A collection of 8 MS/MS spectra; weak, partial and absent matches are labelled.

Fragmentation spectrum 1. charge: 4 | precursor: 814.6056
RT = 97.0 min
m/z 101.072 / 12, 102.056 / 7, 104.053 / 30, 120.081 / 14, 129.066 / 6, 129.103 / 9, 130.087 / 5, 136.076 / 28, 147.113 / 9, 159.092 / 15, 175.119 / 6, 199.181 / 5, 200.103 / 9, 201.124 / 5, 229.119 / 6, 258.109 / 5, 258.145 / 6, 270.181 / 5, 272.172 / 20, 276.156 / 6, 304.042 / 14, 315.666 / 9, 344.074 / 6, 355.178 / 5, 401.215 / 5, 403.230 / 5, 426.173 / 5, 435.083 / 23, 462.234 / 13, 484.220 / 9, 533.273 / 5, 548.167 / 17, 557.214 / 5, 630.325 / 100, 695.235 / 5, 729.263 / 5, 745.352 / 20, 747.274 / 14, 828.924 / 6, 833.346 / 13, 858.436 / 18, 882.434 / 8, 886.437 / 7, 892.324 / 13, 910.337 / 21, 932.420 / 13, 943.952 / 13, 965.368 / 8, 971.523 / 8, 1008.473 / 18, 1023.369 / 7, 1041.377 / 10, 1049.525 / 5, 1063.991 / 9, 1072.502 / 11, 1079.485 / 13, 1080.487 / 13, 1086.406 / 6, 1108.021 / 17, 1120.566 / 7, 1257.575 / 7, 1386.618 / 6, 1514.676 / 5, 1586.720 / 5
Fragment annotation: a(2) = 101.072, immonium E = 102.056, immonium M = 104.053, b(2) = 129.066, y(1)-H2O = 129.103, y(1)-NH3 = 130.087, immonium Y = 136.076, y(1) = 147.113, immonium W = 159.092, int AQ = 200.103, int DL-CO = 201.124, int DL = 229.119, int QE = 258.109, y(2)-H2O = 258.145, y(2) = 276.156, y(5)++ = 315.666, int PAW = 355.178, b(7)-H2O = 426.173, y(3) = 462.234, int PAWE = 484.220, y(4) = 533.273, b(8)-H2O = 557.214, y(5) = 630.325, b(10)-H2O = 729.263, y(6) = 745.352, b(10) = 747.274, y(13)++ = 828.924, y(7) = 858.436, y(14)++ = 886.437, b(11)-H2O = 892.324, b(11) = 910.337, y(15)++ = 943.952, y(8) = 971.523, y(16)++ = 1008.473, b(12)-H2O = 1023.369, b(12) = 1041.377, y(17)-NH3++ = 1063.991, y(17)++ = 1072.502, b(21)++ = 1086.406, y(18)++ = 1108.021
Likeliest peptide: GAGGGGSMGDYMAQEDDWDRDLLLDPAWEK
Probability: 99%

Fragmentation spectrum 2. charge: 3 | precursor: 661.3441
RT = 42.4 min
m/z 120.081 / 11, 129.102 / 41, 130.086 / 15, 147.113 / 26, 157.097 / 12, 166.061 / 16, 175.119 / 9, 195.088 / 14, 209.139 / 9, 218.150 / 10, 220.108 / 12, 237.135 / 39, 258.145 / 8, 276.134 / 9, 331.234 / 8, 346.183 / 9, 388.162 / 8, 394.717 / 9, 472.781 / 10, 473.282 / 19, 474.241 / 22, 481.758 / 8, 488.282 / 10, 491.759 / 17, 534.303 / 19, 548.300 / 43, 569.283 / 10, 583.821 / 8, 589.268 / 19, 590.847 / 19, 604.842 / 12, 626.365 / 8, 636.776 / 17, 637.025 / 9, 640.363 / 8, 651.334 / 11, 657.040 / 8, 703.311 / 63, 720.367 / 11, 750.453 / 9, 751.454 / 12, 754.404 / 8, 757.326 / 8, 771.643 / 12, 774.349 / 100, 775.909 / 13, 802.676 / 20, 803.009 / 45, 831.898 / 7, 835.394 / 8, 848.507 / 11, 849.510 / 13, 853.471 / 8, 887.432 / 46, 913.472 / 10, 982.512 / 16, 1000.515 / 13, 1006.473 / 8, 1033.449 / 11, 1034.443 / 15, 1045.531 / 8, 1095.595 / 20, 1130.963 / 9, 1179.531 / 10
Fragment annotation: immonium F = 120.081, a(2) = 129.102, b(2) = 157.097, y(1) = 175.119, int HG = 195.088, int FQ = 276.134, y(3) = 346.183, y(4) = 474.241, b(9)++ = 491.759, b(10)++ = 548.300, b(5) = 569.283, y(5) = 589.268, b(11)++ = 604.842, b(12)++ = 640.363, y(6) = 703.311, b(7) = 754.404, y(7)-NH3 = 757.326, y(7) = 774.349, y(14)++ = 775.909, b(8) = 853.471, y(8) = 887.432, y(16)++ = 913.472, b(9) = 982.512, y(9) = 1000.515, b(10) = 1095.595
Likeliest peptide: GVFQHGKVEIIANDQGNR
Probability: 99%

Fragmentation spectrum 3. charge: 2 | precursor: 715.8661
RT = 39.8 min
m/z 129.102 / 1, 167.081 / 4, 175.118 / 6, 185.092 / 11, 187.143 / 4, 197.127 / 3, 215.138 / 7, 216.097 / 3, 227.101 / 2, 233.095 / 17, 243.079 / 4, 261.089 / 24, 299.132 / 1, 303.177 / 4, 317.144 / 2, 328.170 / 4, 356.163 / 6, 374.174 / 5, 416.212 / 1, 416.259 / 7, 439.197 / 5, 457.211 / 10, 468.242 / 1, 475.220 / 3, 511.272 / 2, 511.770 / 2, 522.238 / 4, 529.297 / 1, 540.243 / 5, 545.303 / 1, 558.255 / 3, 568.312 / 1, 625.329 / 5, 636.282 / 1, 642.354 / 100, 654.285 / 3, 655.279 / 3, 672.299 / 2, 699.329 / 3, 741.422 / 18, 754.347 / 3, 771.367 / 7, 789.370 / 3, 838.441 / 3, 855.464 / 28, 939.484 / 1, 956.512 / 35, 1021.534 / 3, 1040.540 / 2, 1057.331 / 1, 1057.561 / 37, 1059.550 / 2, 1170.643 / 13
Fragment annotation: y(1) = 175.118, int LT-CO = 187.143, int VP = 197.127, int LT = 215.138, int TN = 216.097, int PE = 227.101, a(2) = 233.095, b(2)-H2O = 243.079, b(2) = 261.089, int TTN-H2O = 299.132, y(2) = 303.177, int TTN = 317.144, b(3)-H2O = 356.163, b(3) = 374.174, int TTNV = 416.212, y(3) = 416.259, b(4)-H2O = 457.211, int PEIQ = 468.242, b(4) = 475.220, y(4) = 545.303, b(5)-H2O = 558.255, y(5)-NH3 = 625.329, y(5) = 642.354, b(6)-H2O = 672.299, y(6) = 741.422, b(7)-H2O = 771.367, b(7) = 789.370, y(7)-NH3 = 838.441, y(7) = 855.464, y(8)-NH3 = 939.484, y(8) = 956.512, y(9)-NH3 = 1040.540, y(9) = 1057.561, y(10) = 1170.643
Likeliest peptide: EMLTTNVPEIQR
Probability: 99%

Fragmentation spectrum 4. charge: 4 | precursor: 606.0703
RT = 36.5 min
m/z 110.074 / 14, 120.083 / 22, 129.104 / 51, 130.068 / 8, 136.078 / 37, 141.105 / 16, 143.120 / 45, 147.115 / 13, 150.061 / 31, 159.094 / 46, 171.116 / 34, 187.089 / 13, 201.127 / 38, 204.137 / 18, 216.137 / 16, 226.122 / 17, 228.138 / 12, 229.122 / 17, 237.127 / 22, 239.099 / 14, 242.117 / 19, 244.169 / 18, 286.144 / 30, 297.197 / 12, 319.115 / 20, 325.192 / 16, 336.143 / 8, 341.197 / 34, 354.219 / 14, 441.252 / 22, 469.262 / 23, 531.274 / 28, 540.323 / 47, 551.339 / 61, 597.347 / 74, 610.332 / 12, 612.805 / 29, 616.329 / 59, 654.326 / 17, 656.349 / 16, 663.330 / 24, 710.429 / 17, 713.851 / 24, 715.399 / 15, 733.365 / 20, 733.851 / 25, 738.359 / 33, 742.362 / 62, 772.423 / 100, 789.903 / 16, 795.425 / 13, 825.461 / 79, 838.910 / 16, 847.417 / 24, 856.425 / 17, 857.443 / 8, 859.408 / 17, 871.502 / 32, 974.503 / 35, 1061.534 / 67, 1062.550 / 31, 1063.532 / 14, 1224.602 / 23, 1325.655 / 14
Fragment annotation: immonium H = 110.074, immonium F = 120.083, y(1)-H2O = 129.104, immonium Y = 136.078, b(3)-H2O++ = 141.105, y(1) = 147.115, y(2) = 204.137, int GID = 286.144, y(3) = 341.197, y(4) = 469.262, y(5) = 616.329, y(6) = 715.399, y(13)-H2O++ = 733.365, y(13)-NH3++ = 733.851, y(13)++ = 742.362, y(7) = 772.423
Likeliest peptide: KGIAIGIDLGTTYSC[+57.0215]VGVFQHGK
Probability: 90%

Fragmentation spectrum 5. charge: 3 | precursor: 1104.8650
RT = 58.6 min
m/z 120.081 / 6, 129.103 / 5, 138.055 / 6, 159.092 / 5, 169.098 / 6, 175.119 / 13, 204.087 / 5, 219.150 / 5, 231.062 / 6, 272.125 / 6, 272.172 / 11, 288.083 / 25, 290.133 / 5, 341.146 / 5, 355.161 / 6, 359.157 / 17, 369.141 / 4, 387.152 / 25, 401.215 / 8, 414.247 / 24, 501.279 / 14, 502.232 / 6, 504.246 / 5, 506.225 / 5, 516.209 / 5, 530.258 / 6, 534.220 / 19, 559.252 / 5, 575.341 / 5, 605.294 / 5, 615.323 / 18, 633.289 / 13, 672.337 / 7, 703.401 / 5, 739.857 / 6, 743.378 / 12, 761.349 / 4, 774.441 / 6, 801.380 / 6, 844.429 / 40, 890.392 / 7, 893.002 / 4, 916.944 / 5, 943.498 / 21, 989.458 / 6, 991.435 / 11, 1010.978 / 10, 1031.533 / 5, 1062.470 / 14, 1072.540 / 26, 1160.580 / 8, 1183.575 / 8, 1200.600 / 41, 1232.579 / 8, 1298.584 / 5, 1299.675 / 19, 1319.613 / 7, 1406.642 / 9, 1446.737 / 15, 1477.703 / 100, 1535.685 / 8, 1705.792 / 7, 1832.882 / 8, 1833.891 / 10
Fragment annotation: immonium F = 120.081, immonium W = 159.092, y(1) = 175.119, int DGV = 272.125, int DDG = 288.083, int DDGV = 387.152, y(4) = 414.247, y(5) = 501.279, int FVQE = 504.246, y(6) = 615.323, y(7) = 743.378, y(8) = 844.429, y(17)++ = 916.944, y(9) = 943.498, y(10) = 1072.540, y(11)-NH3 = 1183.575, y(11) = 1200.600, y(12) = 1299.675, y(13) = 1446.737, y(17) = 1832.882, y(17) 13C = 1833.891
Likeliest peptide: WQ[+0.9840]GSGSHGLTIAQRDDGVFVQEVTQNSPAAR
Probability: 45%
Could also be: WQGSGSHGLTIAQ[+0.9840]RDDGVFVQEVTQNSPAAR, 25%; WQGSGSHGLTIAQRDDGVFVQEVTQNSPAAR isolated at M+1, 20%

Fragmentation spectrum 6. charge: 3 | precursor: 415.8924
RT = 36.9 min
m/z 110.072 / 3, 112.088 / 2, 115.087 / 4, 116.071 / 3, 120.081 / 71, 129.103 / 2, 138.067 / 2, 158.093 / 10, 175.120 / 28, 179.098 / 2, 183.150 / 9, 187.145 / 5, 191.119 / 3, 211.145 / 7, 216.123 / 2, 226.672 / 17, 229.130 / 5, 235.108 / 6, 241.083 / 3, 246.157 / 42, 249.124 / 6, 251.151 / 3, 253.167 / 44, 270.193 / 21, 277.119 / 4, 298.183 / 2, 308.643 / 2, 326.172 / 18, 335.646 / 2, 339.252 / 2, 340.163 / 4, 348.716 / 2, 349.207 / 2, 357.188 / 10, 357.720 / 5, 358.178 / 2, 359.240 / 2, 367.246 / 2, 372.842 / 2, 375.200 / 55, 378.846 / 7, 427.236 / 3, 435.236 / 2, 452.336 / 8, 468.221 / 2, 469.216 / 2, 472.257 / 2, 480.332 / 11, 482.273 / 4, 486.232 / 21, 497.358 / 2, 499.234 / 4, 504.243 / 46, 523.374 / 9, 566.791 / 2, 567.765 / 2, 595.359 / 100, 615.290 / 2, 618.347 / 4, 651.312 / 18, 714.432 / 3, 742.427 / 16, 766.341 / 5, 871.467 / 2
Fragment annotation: immonium R-NH3 = 112.088, immonium F = 120.081, y(1)-NH3 = 158.093, y(1) = 175.120, y(3)-H2O++ = 179.098, int PL-CO = 183.150, int PL = 211.145, y(2)-NH3 = 229.130, y(2) = 246.157, int FE-CO = 249.124, b(2)-NH3 = 253.167, b(2) = 270.193, int FE = 277.119, b(5)++ = 298.183, int PLD = 326.172, a(3) = 339.252, y(3)-H2O = 357.188, b(3) = 367.246, y(3) = 375.200, b(7)-H2O++ = 427.236, a(4) = 452.336, b(4) = 480.332, int RPLD = 482.273, y(4)-H2O = 486.232, y(4) = 504.243, y(9)++ = 566.791, b(5) = 595.359, y(5) = 651.312, a(6) = 714.432, b(6) = 742.427, y(6) = 766.341, b(7) = 871.467
Likeliest peptide: LRPLDFEEAR
Probability: 99%

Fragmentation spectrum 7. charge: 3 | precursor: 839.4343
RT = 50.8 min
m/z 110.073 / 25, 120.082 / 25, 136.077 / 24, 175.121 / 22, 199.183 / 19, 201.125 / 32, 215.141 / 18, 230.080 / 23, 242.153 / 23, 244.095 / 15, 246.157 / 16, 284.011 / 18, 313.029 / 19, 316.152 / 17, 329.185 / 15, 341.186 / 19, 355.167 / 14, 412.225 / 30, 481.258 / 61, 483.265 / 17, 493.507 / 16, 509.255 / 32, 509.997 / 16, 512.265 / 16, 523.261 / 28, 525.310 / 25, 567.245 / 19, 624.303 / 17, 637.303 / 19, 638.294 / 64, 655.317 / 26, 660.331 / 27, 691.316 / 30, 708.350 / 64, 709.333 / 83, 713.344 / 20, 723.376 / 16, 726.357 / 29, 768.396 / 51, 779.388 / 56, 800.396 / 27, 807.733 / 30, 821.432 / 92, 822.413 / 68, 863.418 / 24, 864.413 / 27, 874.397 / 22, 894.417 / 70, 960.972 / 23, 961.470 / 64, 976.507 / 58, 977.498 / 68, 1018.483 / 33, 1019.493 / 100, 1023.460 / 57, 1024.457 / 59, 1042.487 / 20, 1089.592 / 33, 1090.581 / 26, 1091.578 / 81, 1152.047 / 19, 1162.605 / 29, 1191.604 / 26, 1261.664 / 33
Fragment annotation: immonium H = 110.073, immonium F = 120.082, immonium Y = 136.077, y(1) = 175.121, y(2) = 246.157, int PEQ = 355.167, y(6) = 708.350, y(7) = 779.388, y(8) = 894.417, b(8)-H2O = 977.498, y(9) = 1023.460, y(9) 13C = 1024.457, b(9)-NH3 = 1091.578
Likeliest peptide: RSLFHPEQLLSGKEDAANNYAR
Probability: 90%

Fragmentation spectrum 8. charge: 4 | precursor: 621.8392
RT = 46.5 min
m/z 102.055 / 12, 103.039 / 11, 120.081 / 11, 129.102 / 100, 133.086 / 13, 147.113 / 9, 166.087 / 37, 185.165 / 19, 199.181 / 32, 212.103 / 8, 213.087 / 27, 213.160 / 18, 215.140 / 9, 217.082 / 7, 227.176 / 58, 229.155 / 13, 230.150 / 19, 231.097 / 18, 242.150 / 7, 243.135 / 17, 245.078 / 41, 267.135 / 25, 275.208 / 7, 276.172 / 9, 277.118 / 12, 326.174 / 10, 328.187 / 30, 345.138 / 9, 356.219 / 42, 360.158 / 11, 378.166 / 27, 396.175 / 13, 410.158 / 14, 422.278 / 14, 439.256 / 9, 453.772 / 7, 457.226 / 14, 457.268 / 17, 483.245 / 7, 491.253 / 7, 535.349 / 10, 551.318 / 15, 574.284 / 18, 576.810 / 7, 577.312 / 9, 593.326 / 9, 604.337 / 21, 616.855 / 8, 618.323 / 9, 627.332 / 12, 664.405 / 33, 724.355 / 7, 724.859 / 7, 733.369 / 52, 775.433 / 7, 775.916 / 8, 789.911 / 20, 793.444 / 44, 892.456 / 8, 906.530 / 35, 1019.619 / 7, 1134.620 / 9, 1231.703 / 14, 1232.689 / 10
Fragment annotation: immonium E = 102.055, immonium F = 120.081, y(1)-H2O = 129.102, y(1) = 147.113, b(2) = 230.150, y(2) = 275.208, int PDI = 326.174, int ILE = 356.219, y(3) = 422.278, int PDIL = 439.256, y(7)++ = 453.772, y(4) = 551.318, b(5) = 574.284, b(11)++ = 576.810, b(11)++ 13C = 577.312, b(12)-H2O++ = 618.323, b(12)++ = 627.332, y(5) = 664.405, b(7)-H2O = 724.355, b(14)-NH3++ = 724.859, b(14)++ = 733.369, y(6)-H2O = 775.433, b(15)++ = 789.911, y(6) = 793.444, y(7) = 906.530, y(8) = 1019.619, y(10) = 1231.703
Likeliest peptide: TKTQDPAKAPNTPDILEIEFKK
Probability: 99%

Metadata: The sample was sourced from Homo sapiens. Peptides were fragmented with HCD.